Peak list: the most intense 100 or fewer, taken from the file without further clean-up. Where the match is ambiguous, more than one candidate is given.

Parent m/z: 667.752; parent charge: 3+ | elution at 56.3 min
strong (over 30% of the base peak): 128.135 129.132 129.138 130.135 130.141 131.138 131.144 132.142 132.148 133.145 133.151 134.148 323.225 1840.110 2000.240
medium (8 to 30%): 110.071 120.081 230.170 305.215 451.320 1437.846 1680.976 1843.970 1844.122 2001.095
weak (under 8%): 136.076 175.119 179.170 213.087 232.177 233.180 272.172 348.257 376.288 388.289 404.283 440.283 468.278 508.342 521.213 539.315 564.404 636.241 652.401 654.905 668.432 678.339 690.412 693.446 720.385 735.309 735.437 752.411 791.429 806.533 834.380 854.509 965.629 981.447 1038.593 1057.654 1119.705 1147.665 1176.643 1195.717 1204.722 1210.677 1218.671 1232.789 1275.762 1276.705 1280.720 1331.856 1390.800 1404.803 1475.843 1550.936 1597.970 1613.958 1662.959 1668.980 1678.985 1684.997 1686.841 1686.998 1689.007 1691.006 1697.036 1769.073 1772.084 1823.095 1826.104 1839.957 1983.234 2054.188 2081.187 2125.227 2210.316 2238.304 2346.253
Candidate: [TMTpro]-VK[TMTpro]ETELELK[TMTpro] 90%
Modifications: a TMTpro tag on the N-terminus, a TMTpro tag on K2 and a TMTpro tag on K9
Formula: C72[13C]21H160N14[15N]6O26
Theoretical neutral mass: 2000.2339 Da
Explained intensity: 72%
Bond coverage: 6 of 8
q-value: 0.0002
Order not fixed by the main ion series: K2-E3, T4-E5
Peak identities: 451.320 is y1 | 564.404 is y2 | 693.446 is y3 | 806.533 is y4 | 1597.970 is y8 | 404.283 is b1 | 965.629 is b3 | 1195.717 is b5 | 654.905 is b6(2+) | 1437.846 is b7 | 1550.936 is b8 | 376.288 is a1 | 305.215 is intact tag | 128.135 is reporter ion | 129.132 is reporter ion | 129.138 is reporter ion | 130.135 is reporter ion | 130.141 is reporter ion | 131.138 is reporter ion | 131.144 is reporter ion | 132.142 is reporter ion | 132.148 is reporter ion | 133.145 is reporter ion | 133.151 is reporter ion | 134.148 is reporter ion

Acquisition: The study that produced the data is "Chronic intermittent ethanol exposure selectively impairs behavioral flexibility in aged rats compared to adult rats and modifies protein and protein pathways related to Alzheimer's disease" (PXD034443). Derived from Rattus norvegicus. The sample was digested using trypsin. Instrument used: Q Exactive HF.